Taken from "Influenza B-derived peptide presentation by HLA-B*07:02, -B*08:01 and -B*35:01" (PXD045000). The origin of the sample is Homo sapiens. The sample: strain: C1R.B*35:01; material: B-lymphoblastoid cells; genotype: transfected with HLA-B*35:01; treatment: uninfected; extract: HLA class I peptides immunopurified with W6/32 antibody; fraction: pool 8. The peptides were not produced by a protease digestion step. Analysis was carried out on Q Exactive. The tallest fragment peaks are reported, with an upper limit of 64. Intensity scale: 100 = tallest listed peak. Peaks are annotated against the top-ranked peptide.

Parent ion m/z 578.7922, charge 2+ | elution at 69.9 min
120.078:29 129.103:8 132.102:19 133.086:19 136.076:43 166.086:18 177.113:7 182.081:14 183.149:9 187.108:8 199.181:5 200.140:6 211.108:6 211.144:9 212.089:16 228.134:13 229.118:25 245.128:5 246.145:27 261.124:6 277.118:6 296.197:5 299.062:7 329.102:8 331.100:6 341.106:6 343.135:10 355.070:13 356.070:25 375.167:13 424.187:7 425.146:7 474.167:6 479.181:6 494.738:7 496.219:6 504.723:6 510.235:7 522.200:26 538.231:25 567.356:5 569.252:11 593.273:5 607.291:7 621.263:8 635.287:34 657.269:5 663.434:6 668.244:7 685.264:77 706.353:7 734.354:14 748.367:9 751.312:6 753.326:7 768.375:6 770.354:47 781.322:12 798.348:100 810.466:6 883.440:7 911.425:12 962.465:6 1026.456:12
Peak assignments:
132.10  y1
136.08  immonium Y
228.13  y2-H2O
229.12  y2-NH3
246.15  y2
261.12  b2
375.17  b3
424.19  int YM[+15.9949]I
425.15  int NYM[+15.9949]
510.24  a4
522.20  int PNYM[+15.9949]
538.23  b4
621.26  b5-CH4SO
635.29  int PNYM[+15.9949]I
657.27  a5
668.24  b5-NH3
685.26  b5
734.35  b6-CH4SO
748.37  int PNYM[+15.9949]II
770.35  a6
781.32  b6-NH3
798.35  b6
883.44  a7
911.43  b7
Likeliest peptide: YPNYM[+15.9949]IINL
Match confidence: very strong
PTMs: oxidation on M5; Elemental formula: C54H81N11O15S; Calculated mass: 1155.5634 Da; Error: +5.5 ppm; Bonds covered: 7 of 8; Protein match: dTDP-D-glucose 4,6-dehydratase (TGDS, O95455); Residues: 41-49; Protein's organism: Homo sapiens; Measured neutral mass: 1155.570 Da; Stretches of unproven order: Y1-P2